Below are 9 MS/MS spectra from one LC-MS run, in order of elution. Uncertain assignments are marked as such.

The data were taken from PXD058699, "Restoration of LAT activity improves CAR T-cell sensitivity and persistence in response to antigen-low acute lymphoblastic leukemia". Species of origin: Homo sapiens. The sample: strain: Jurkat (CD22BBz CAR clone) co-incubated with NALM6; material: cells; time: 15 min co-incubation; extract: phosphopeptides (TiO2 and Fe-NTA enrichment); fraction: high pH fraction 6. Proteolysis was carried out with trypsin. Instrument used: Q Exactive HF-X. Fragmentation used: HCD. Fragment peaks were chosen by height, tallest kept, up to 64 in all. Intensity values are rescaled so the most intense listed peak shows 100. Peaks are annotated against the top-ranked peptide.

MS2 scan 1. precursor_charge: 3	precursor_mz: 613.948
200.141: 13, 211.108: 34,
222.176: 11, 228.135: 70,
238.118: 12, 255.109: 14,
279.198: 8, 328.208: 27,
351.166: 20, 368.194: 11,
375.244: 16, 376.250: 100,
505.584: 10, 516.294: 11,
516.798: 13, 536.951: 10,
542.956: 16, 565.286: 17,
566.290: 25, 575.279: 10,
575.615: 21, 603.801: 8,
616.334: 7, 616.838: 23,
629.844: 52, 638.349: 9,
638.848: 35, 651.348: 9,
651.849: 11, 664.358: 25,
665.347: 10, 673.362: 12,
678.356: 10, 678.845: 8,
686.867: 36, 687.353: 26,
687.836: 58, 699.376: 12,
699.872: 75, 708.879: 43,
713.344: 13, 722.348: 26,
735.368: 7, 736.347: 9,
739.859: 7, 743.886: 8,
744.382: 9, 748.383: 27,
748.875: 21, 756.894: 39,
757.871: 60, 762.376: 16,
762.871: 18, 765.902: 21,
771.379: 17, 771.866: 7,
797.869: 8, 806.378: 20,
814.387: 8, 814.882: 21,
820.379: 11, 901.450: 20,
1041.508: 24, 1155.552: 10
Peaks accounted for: [(222.176, "y2 +AK[Label:2H(4)]"), (279.198, "y3 +G"), (376.250, "y4 +P"), (603.801, "y11^2"), (687.836, "y13^2 +PA"), (228.135, "b2 +LN"), (638.848, "y13-H3PO4^2"), (722.348, "y14-H3PO4^2"), (757.871, "y15-H3PO4^2"), (814.882, "y16-H3PO4^2"), (211.108, "b2-NH3"), (368.194, "b4-H3PO4"), (200.141, "a2")]
Best hit: LNAS[Phospho]PAAR[Label:13C(6)]EEATS[Phospho]PGAK[Label:2H(4)]
Reliability: likely, 65%
Not ruled out: LNAS[Phospho]PAAR[Label:13C(6)]EEAT[Phospho]SPGAK[Label:2H(4)] (long shot, 35%)
Localization is not certain.

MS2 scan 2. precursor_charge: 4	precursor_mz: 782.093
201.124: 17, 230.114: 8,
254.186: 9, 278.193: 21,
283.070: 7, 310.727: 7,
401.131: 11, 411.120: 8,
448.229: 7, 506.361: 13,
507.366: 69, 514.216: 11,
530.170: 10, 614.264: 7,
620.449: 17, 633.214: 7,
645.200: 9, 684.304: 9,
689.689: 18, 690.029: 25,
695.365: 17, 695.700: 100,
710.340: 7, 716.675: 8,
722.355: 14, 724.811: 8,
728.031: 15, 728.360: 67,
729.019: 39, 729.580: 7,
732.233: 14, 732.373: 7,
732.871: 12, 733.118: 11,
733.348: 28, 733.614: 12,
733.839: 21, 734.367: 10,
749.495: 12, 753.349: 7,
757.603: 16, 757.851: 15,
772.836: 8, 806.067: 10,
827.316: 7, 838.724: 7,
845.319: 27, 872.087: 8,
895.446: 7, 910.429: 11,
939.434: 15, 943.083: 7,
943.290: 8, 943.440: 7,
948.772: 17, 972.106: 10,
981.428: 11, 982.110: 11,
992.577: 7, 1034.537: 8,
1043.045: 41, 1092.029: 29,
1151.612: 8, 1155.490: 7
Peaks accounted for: [(278.193, "y2 +PR[Label:13C(6)]"), (507.366, "y4 +PK[Label:2H(4)]"), (254.186, "y4^2"), (620.449, "y5 +L"), (310.727, "y5^2"), (749.495, "y6 +E"), (992.577, "y8 +NE"), (1092.029, "y18^2"), (728.360, "y18^3"), (838.724, "y21^3 +SED"), (201.124, "b2 +IS"), (943.290, "b8"), (732.373, "y13-H3PO4^2"), (772.836, "y13-NH3^2"), (1043.045, "y18-H3PO4^2"), (514.216, "b5-H3PO4"), (845.319, "b8-H3PO4"), (733.839, "b13-H3PO4^2"), (757.603, "precursor-H3PO4^4"), (732.871, "y13-H3PO4^2 13C"), (757.851, "precursor-H3PO4^4 13C")]
Best hit: ISDS[Phospho]ESEDPPR[Label:13C(6)]HQAS[Phospho]DSENEELPK[Label:2H(4)]PR[Label:13C(6)]
Reliability: long shot, 35%
Not ruled out: ISDSES[Phospho]EDPPR[Label:13C(6)]HQAS[Phospho]DSENEELPK[Label:2H(4)]PR[Label:13C(6)] (long shot, 20%); ISDS[Phospho]ESEDPPR[Label:13C(6)]HQASDS[Phospho]ENEELPK[Label:2H(4)]PR[Label:13C(6)] (long shot, 20%); ISDSES[Phospho]EDPPR[Label:13C(6)]HQASDS[Phospho]ENEELPK[Label:2H(4)]PR[Label:13C(6)] (long shot, 10%); something else (long shot, 15%)
Localization is not certain.

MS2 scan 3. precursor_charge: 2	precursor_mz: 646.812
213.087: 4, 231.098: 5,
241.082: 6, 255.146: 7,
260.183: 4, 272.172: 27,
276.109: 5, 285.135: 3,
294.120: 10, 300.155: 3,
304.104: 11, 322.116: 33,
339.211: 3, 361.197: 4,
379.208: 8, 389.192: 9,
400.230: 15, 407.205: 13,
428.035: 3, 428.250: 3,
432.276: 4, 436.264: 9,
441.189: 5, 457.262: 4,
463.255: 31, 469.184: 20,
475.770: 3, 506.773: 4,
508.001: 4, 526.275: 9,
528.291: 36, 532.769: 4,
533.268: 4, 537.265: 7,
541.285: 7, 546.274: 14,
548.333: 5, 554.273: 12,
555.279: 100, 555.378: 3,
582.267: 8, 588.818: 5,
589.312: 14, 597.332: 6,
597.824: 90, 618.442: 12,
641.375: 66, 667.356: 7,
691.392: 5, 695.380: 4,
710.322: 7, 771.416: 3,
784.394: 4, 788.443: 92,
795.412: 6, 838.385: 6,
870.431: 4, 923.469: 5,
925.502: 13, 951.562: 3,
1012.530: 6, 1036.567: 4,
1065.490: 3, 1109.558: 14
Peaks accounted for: [(272.172, "y2 +PR"), (400.230, "y3 +Q"), (528.291, "y4 +Q"), (641.375, "y5 +L"), (788.443, "y6 +F"), (925.502, "y7 +H"), (463.255, "y7^2"), (1012.530, "y8 +S"), (506.773, "y8^2"), (255.146, "y2-NH3"), (771.416, "y6-NH3"), (541.285, "y9-H3PO4^2"), (407.205, "b4-H3PO4"), (554.273, "b5-H3PO4"), (667.356, "b6-H3PO4"), (795.412, "b7-H3PO4"), (923.469, "b8-H3PO4"), (597.824, "precursor-H3PO4^2"), (285.135, "HF internal"), (526.275, "HFLQ internal")]
Best hit: IS[Phospho]SHFLQQPR
Reliability: near certain, 98%
Not ruled out: none

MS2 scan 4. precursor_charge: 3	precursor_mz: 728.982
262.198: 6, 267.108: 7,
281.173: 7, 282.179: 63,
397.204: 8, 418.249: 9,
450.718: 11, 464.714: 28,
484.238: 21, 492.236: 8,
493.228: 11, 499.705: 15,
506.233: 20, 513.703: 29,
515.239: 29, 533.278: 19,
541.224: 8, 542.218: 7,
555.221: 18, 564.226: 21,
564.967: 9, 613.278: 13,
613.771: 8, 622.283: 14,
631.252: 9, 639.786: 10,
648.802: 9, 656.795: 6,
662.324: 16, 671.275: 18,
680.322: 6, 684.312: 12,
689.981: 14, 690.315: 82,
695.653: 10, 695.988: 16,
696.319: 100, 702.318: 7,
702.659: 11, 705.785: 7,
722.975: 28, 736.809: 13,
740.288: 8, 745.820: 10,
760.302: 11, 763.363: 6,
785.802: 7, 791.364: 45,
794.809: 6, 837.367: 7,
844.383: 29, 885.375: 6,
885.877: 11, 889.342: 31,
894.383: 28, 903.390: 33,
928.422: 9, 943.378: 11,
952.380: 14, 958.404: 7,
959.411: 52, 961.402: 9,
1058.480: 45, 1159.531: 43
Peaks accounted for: [(282.179, "y2 +MK[Label:2H(4)]"), (397.204, "y3 +D"), (484.238, "y4 +S"), (844.383, "y7 +SC[Carbamidomethyl]I"), (959.411, "y8 +D"), (1058.480, "y9 +V"), (1159.531, "y10 +T"), (648.802, "y11^2 +H"), (262.198, "b2 +R[Label:13C(6)]V"), (631.252, "b5 +SS[Phospho]D"), (760.302, "b6 +E"), (889.342, "b7 +E"), (513.703, "b8^2 +H"), (564.226, "b9^2 +T"), (671.275, "b11^2 +VD"), (794.809, "b13^2 +SC[Carbamidomethyl]"), (952.380, "b16^2 +ISD"), (639.786, "y11-H2O^2"), (418.249, "b4-H3PO4"), (533.278, "b5-H3PO4"), (662.324, "b6-H3PO4"), (791.364, "b7-H3PO4"), (928.422, "b8-H3PO4"), (464.714, "b8-H3PO4^2"), (515.239, "b9-H3PO4^2"), (555.221, "b9-H2O^2"), (622.283, "b11-H3PO4^2"), (705.785, "b12-H2O^2"), (745.820, "b13-H3PO4^2"), (785.802, "b13-H2O^2"), (903.390, "b16-H3PO4^2"), (943.378, "b16-H2O^2"), (696.319, "precursor-H3PO4^3"), (722.975, "precursor-H2O^3"), (267.108, "EH internal")]
Best hit: R[Label:13C(6)]VSS[Phospho]DEEHTVDSC[Carbamidomethyl]ISDMK[Label:2H(4)]
Reliability: toss-up, 50%
Not ruled out: R[Label:13C(6)]VS[Phospho]SDEEHTVDSC[Carbamidomethyl]ISDMK[Label:2H(4)] (toss-up, 50%)
Localization is not certain.

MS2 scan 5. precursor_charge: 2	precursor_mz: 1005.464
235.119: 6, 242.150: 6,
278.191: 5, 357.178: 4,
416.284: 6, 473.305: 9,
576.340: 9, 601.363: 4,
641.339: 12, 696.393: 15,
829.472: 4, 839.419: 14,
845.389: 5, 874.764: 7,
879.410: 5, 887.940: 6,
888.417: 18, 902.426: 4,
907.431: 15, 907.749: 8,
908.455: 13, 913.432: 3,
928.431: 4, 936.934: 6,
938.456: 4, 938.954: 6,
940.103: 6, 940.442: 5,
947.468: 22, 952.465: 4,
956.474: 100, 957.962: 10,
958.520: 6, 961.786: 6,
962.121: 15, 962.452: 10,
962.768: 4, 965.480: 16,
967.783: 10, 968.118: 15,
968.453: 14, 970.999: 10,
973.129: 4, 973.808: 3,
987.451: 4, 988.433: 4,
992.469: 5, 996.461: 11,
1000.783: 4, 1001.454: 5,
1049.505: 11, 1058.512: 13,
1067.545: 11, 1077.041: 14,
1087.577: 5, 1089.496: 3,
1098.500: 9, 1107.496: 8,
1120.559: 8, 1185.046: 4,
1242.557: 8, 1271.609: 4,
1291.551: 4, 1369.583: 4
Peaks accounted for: [(641.339, "y5"), (1067.545, "y9"), (888.417, "y14^2"), (936.934, "y15^2 +P"), (235.119, "b2 +HP"), (1369.583, "b11"), (952.465, "y8-H2O"), (839.419, "y14-H3PO4^2"), (879.410, "y14-H2O^2"), (887.940, "y15-H3PO4^2"), (928.431, "y15-NH3^2"), (845.389, "b7-H3PO4"), (1271.609, "b11-H3PO4"), (956.474, "precursor-H3PO4^2"), (996.461, "precursor-H2O^2")]
Best hit: HPSYR[Label:13C(6)]S[Phospho]EPSLEPESFR[Label:13C(6)]
Reliability: toss-up, 50%
Not ruled out: HPS[Phospho]YR[Label:13C(6)]SEPSLEPESFR[Label:13C(6)] (long shot, 15%); something else (long shot, 35%)
Localization is not certain.

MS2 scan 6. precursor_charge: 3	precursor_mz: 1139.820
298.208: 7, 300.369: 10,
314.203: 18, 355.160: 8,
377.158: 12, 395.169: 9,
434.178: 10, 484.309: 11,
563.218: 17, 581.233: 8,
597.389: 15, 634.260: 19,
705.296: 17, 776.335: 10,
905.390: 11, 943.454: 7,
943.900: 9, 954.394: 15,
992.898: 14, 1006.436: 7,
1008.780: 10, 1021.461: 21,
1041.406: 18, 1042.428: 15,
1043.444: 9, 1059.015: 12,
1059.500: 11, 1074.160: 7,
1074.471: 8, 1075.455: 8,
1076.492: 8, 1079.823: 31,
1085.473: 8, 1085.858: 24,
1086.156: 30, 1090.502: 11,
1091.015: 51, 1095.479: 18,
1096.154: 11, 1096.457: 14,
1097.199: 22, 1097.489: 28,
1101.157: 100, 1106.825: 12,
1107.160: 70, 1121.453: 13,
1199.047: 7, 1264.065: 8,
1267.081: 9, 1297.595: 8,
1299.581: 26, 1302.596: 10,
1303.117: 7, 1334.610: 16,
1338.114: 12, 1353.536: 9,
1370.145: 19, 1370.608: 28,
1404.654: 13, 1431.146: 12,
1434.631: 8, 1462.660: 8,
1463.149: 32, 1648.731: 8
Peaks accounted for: [(314.203, "y2 +YK[Label:2H(4)]"), (484.309, "y4 +GL"), (597.389, "y5 +L"), (1404.654, "y11"), (1648.731, "y13 +ED"), (1091.015, "y18^2"), (1199.047, "y20^2 +TD"), (1334.610, "y23^2 +AAE"), (1370.145, "y24^2 +A"), (1434.631, "y25^2 +E"), (1463.149, "y26^2 +G"), (1021.461, "y27^3 +H"), (1059.015, "y18-CH4SO^2"), (395.169, "b4-H3PO4"), (581.233, "b6-H3PO4"), (1107.160, "precursor-H3PO4^3")]
Best hit: S[Phospho]STHGEAAAETDSR[Label:13C(6)]PADEDM[Oxidation]WDETELGLYK[Label:2H(4)]
Reliability: likely, 70%
Not ruled out: SS[Phospho]THGEAAAETDSR[Label:13C(6)]PADEDM[Oxidation]WDETELGLYK[Label:2H(4)] (long shot, 15%); something else (long shot, 15%)
Localization is not certain.

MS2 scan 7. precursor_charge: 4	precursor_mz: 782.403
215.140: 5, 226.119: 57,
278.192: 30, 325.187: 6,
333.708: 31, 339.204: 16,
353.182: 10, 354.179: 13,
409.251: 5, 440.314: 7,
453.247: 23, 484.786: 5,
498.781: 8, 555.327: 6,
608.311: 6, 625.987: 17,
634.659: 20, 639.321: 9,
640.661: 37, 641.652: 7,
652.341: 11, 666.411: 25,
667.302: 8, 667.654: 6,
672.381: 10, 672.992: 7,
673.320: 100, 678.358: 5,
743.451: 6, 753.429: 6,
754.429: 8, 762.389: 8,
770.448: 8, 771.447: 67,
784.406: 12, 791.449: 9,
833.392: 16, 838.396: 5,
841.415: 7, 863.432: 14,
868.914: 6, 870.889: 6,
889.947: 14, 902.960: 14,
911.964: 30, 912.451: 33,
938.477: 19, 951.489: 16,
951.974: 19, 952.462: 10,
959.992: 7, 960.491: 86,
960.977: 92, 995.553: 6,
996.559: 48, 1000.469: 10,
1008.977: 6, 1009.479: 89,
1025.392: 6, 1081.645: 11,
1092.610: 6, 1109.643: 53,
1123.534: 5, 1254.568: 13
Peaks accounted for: [(278.192, "y2 +PR[Label:13C(6)]"), (440.314, "y3 +R[Label:13C(6)]"), (666.411, "y5 +PE"), (333.708, "y5^2"), (833.392, "y14^2"), (868.914, "y15^2 +A"), (1009.479, "y18^2 +PPS"), (673.320, "y18^3"), (672.381, "b6"), (771.447, "b7 +V"), (996.559, "b9 +PQ"), (498.781, "b9^2"), (1109.643, "b10 +L"), (555.327, "b10^2"), (784.406, "y14-H3PO4^2"), (863.432, "y16-H3PO4^2"), (911.964, "y17-H3PO4^2"), (960.491, "y18-H3PO4^2"), (1000.469, "y18-H2O^2"), (1092.610, "b10-NH3"), (743.451, "a7"), (1081.645, "a10"), (226.119, "PQ internal"), (325.187, "VPQ internal"), (339.204, "PQL internal"), (353.182, "PPSA internal"), (354.179, "PQGA internal"), (453.247, "PQGAV internal")]
Best hit: K[Label:2H(4)]WPQGAVPQLPPSAPATS[Phospho]EMTTTPER[Label:13C(6)]PR[Label:13C(6)]
Reliability: long shot, 30%
Not ruled out: K[Label:2H(4)]WPQGAVPQLPPSAPATSEMTTT[Phospho]PER[Label:13C(6)]PR[Label:13C(6)] (long shot, 25%); K[Label:2H(4)]WPQGAVPQLPPSAPAT[Phospho]SEMTTTPER[Label:13C(6)]PR[Label:13C(6)] (long shot, 15%); K[Label:2H(4)]WPQGAVPQLPPSAPATSEMT[Phospho]TTPER[Label:13C(6)]PR[Label:13C(6)] (long shot, 10%); something else (long shot, 20%)
Localization is not certain.

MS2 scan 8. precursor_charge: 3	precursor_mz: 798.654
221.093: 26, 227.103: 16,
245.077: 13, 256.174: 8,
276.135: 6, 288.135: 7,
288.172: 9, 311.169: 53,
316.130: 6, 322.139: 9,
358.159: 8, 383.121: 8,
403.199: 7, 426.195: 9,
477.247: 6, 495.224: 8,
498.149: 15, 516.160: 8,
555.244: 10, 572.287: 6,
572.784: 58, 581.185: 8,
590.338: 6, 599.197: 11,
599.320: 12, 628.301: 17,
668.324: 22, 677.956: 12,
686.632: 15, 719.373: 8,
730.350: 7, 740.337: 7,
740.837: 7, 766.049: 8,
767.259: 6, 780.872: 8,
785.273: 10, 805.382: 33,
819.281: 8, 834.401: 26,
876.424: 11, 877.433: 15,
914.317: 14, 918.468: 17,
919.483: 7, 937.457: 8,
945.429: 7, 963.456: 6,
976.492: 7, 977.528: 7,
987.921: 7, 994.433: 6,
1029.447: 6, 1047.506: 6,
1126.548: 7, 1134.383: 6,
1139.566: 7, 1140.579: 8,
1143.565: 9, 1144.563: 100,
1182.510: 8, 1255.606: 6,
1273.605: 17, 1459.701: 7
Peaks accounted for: [(311.169, "y2 +C[Carbamidomethyl]K[Label:2H(4)]"), (426.195, "y3 +D"), (555.244, "y4 +E"), (668.324, "y5 +L"), (805.382, "y6 +H"), (403.199, "y6^2"), (918.468, "y7 +I"), (1047.506, "y8 +E"), (1144.563, "y9 +P"), (572.784, "y9^2"), (1273.605, "y10 +E"), (730.350, "y11^2 +W"), (780.872, "y12^2 +T"), (221.093, "b2 +GY"), (322.139, "b3 +T"), (1126.548, "y9-H2O"), (1255.606, "y10-H2O"), (628.301, "y10-H2O^2"), (987.921, "y16-H3PO4^2"), (227.103, "EP internal"), (245.077, "ED internal"), (288.135, "TW internal"), (316.130, "WE internal"), (358.159, "LED internal"), (477.247, "PEIH internal"), (495.224, "HLED internal"), (719.373, "PEIHLE internal")]
Best hit: GYTS[Phospho]DDDTWEPEIHLEDC[Carbamidomethyl]K[Label:2H(4)]
Reliability: very likely, 95%
Not ruled out: none

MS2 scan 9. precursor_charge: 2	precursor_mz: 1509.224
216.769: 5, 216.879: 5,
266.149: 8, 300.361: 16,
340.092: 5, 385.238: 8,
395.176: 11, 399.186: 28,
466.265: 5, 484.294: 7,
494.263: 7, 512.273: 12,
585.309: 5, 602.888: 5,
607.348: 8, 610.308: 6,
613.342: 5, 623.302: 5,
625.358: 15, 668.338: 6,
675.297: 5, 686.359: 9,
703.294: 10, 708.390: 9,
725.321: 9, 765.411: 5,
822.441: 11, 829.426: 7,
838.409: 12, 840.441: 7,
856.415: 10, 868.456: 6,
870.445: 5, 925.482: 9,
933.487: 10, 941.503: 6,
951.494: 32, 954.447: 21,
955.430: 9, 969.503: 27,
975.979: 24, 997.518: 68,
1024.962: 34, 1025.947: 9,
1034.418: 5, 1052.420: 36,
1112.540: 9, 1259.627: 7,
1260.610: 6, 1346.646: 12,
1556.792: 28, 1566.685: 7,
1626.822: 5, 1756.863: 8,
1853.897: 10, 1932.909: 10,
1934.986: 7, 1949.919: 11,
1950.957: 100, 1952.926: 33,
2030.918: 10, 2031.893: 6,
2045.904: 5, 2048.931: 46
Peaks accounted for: [(385.238, "y3 +YAK[Label:2H(4)]"), (613.342, "y5 +EV"), (829.426, "y7 +SE"), (997.518, "y9 +PA"), (1112.540, "y10 +D"), (1259.627, "y11 +F"), (1346.646, "y12 +S"), (1556.792, "y14 +PL"), (2048.931, "y18"), (1024.962, "y18^2"), (856.415, "b8"), (969.503, "b9 +L"), (1756.863, "y16-H3PO4"), (1853.897, "y17-H3PO4"), (1950.957, "y18-H3PO4"), (2030.918, "y18-H2O"), (2031.893, "y18-NH3"), (975.979, "y18-H3PO4^2"), (610.308, "b6-H2O"), (725.321, "b7-H2O"), (838.409, "b8-H2O"), (951.494, "b9-H2O"), (399.186, "PSVD internal"), (512.273, "PSVDL internal"), (625.358, "PSVDLL internal"), (703.294, "PPMS[Phospho]PL internal")]
Best hit: GWTPSVDLLPPMS[Phospho]PLSFDPASEEVYAK[Label:2H(4)]
Reliability: very likely, 90%
Not ruled out: none